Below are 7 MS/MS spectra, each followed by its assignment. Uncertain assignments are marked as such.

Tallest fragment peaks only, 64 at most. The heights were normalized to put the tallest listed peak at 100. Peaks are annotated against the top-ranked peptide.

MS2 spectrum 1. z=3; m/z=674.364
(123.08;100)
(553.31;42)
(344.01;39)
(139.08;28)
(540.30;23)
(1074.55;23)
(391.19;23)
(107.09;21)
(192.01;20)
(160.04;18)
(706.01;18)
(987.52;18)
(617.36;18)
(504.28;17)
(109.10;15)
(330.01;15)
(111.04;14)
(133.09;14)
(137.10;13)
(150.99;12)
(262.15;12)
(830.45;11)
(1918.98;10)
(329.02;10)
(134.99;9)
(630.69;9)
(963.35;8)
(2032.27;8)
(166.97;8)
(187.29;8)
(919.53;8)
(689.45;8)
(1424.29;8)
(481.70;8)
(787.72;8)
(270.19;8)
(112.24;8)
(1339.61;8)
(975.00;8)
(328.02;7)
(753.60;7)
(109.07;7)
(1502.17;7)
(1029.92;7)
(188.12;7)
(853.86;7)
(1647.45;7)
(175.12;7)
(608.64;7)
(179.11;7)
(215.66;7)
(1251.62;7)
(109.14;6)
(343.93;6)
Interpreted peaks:
175.12 y1 +R
262.15 y2 +S
391.19 y3 +E
504.28 y4 +L
617.36 y5 +L
987.52 y9
1074.55 y10 +S
270.19 b2 +LR
553.31 b5 +PGE
830.45 b8-H2O
Hits: {"LRPGEPPTVSGGQQLLESR": "very strong"}
Mods: none | Matched intensity: 23% | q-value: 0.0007 | From protein: DNA-directed RNA polymerase subunit beta (rpoB, P77965) | Organism: Synechocystis sp.

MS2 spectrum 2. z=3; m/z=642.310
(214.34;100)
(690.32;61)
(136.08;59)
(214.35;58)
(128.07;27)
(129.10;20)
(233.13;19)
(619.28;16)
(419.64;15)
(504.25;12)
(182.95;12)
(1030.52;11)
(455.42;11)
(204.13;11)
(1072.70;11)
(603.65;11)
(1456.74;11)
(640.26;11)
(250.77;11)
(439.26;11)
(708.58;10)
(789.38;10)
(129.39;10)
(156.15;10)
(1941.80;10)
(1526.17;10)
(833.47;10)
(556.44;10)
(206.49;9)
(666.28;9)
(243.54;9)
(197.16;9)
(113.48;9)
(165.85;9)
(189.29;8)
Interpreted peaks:
504.25 y5
619.28 y6 +D
690.32 y7 +A
789.38 y8 +V
233.13 a2
136.08 imm(Y)
Hits: {"M(+15.99)IQQQTYLNVADNSGAR": "strong"}
Mods: oxidation on M1 | Matched intensity: 28% | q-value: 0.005 | From protein: Large ribosomal subunit protein uL14 (rplN, P73310) | Organism: Synechocystis sp.

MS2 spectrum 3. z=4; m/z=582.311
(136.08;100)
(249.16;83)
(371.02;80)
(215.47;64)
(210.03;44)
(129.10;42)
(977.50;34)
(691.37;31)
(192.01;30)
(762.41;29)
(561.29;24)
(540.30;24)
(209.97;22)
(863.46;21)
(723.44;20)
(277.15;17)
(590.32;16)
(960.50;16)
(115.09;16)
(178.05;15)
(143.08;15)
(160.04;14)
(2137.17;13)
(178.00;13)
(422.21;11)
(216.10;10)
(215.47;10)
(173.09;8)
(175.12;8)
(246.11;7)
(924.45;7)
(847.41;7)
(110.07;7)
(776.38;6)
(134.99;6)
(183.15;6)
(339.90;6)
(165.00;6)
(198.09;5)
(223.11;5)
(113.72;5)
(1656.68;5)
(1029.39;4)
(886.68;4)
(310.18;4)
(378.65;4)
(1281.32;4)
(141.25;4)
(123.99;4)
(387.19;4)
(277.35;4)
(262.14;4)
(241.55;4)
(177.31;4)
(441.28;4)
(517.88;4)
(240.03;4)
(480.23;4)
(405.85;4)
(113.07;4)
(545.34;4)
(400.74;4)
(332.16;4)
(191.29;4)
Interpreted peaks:
175.12 y1 +R
590.32 y5
691.37 y6 +T
762.41 y7 +A
863.46 y8 +T
977.50 y9 +N
277.15 b2 +IY
249.16 a2
246.11 internal SGT
387.19 internal GDTI
136.08 imm(Y)
Hits: {"IYSGTLSKGDTILNTATGKTER": "strong"}
Mods: none | Matched intensity: 35% | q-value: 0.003 | From protein: Elongation factor G 1 (fusA, P28371) | Organism: Synechocystis sp.

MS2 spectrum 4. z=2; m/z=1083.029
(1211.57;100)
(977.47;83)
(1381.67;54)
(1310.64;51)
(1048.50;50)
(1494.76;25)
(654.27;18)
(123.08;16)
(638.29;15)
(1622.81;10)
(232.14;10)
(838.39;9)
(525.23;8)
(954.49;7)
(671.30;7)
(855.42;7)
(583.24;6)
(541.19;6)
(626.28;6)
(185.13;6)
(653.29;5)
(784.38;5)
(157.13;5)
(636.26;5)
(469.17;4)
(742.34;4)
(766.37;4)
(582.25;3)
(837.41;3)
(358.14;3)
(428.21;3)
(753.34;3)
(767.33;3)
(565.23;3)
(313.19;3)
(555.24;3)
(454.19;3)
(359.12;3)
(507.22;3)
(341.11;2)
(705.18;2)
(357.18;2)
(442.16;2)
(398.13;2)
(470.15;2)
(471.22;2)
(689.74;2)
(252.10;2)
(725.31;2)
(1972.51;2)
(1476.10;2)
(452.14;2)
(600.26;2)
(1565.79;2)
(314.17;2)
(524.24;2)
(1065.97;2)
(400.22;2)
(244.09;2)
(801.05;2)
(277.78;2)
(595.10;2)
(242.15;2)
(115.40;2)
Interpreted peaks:
232.14 y2 +GR
524.24 y4 +YE
638.29 y6 +GG
767.33 y7 +E
977.47 y9 +PL
1048.50 y10 +A
1211.57 y11 +Y
1310.64 y12 +V
1381.67 y13 +A
1494.76 y14 +L
1565.79 y15 +A
1622.81 y16 +G
185.13 b2 +AL
314.17 b3 +E
428.21 b4 +N
600.26 b6 +DG
671.30 b7 +A
784.38 b8 +L
855.42 b9 +A
954.49 b10 +V
507.22 y4-NH3
525.23 b5-H2O
582.25 b6-H2O
583.24 b6-NH3
653.29 b7-H2O
654.27 b7-NH3
766.37 b8-H2O
837.41 b9-H2O
838.39 b9-NH3
157.13 a2
400.22 a4
242.15 internal GAL
244.09 internal EN
313.19 internal GALA
341.11 internal END-H2O
357.18 internal LEN
358.14 internal NDGA
359.12 internal END
Hits: {"ALENDGALAVYAPLEGGYEGR": "very strong"}
Mods: none | Matched intensity: 86% | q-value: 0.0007 | From protein: NAD(P)H-quinone oxidoreductase subunit N (ndhN, P74069) | Organism: Synechocystis sp.

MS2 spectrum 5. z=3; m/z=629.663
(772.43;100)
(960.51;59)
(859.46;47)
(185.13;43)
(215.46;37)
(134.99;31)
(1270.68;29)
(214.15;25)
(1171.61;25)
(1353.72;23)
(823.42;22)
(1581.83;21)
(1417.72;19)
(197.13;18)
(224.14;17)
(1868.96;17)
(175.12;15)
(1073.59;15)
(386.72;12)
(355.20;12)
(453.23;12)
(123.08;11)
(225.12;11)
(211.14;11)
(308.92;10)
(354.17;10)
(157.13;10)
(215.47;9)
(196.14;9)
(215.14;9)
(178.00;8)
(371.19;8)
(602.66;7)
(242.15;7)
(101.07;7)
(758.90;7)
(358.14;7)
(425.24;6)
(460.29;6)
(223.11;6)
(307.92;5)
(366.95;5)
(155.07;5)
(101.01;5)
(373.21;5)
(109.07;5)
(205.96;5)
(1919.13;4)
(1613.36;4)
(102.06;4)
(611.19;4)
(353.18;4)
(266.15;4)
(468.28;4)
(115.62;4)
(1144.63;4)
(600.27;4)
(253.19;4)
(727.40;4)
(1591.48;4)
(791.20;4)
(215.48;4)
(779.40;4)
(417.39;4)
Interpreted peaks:
175.12 y1 +R
460.29 y4 +TAI
1171.61 y12
1270.68 y13 +V
1417.72 y14 +M(+15.99)
758.90 y15^2+ +V
823.42 y16^2+ +E
242.15 b2 +QL
371.19 b3 +E
1353.72 y14-CH4SO
1581.83 y16-CH4SO
224.14 b2-H2O
225.12 b2-NH3
353.18 b3-H2O
354.17 b3-NH3
453.23 b4-NH3
600.27 b5-NH3
101.07 a1
214.15 a2
102.06 imm(E)
Hits: {"QLEVM(+15.99)VSGPGAGRETAIR": "strong"}
Mods: oxidation on M5 | Matched intensity: 32% | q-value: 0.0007 | From protein: Small ribosomal subunit protein uS11 (rpsK, P73298) | Organism: Synechocystis sp.

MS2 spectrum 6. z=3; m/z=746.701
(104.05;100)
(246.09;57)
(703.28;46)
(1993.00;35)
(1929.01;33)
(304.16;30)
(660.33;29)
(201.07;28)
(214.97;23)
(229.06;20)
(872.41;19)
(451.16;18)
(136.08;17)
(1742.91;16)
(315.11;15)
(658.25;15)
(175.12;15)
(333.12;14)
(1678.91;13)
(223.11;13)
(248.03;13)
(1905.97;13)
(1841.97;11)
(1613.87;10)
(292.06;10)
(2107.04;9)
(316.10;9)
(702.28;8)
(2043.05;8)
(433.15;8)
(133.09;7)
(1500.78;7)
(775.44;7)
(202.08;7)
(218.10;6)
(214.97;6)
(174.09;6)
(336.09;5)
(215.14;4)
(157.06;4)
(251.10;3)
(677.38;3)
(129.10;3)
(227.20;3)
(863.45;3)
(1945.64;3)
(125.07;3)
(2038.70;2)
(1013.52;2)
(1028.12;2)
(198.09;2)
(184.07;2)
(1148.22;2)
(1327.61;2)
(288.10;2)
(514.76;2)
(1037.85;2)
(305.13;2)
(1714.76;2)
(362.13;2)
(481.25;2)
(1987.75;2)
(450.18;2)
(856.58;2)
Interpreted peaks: no ion series assigned
Hits: no confident match

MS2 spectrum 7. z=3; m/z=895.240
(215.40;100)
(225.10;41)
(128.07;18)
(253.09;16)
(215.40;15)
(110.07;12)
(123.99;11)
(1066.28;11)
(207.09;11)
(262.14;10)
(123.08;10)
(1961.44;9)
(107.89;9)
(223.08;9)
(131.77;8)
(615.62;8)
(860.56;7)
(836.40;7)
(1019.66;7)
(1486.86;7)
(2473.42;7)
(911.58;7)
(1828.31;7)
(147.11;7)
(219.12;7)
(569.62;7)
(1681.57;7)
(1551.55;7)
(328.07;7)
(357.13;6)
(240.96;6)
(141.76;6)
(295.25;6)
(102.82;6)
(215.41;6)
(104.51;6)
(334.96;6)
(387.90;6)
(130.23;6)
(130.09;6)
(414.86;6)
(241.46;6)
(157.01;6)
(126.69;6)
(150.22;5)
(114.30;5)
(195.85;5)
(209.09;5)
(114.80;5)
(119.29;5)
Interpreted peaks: no ion series assigned
Hits: not identified

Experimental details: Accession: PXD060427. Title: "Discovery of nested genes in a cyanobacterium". The specimen is from Synechocystis sp. PCC 6803. The study combined ribosome profiling and deep proteomics to identify nested genes in the cyanobacterium Synechocystis sp. PCC 6803. FLAG-tagged proteins, including nested-gene products and their host-gene products, with sfGFP-FLAG as control, were expressed from a rhamnose-inducible plasmid and subjected to anti-FLAG co-immunoprecipitation in triplicate. Digestion of the proteins employed trypsin. Acquisition instrument: Q Exactive HF. These are deconvoluted peaks, so an ion of higher charge, the precursor included, can appear at its 1+ m/z.